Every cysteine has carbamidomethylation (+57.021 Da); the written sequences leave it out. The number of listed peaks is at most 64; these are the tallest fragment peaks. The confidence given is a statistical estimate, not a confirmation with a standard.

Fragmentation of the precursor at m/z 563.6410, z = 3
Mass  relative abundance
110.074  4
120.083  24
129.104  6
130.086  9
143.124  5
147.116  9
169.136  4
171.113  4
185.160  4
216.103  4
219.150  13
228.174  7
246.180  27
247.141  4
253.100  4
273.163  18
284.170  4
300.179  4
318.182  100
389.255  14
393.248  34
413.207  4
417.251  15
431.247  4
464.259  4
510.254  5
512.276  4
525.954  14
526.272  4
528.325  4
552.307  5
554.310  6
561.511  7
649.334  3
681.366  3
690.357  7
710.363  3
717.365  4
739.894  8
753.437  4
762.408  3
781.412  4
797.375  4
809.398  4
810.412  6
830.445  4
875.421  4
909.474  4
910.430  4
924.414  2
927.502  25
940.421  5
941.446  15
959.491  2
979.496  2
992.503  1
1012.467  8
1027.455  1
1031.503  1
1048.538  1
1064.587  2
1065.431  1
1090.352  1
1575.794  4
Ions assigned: 284.170 (y2 +HK), 431.247 (y3 +F), 717.365 (y6 +SQA), 830.445 (y7 +L), 927.502 (y8 +P), 464.259 (y8 2+), 690.357 (y12 2+), 739.894 (y13 2+ +V), 762.408 (b7), 130.086 (y1-NH3), 393.248 (b4-H2O), 120.083 (imm(F))
Sequences that fit: {"LPVTDVHPLSQAFHK": 0.99}
Formula: C78H121N21O21
Matched intensity: 25%
Backbone bonds with an ion: 7 of 14
Observed mass: 1687.901 Da

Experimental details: Digestion protease: trypsin.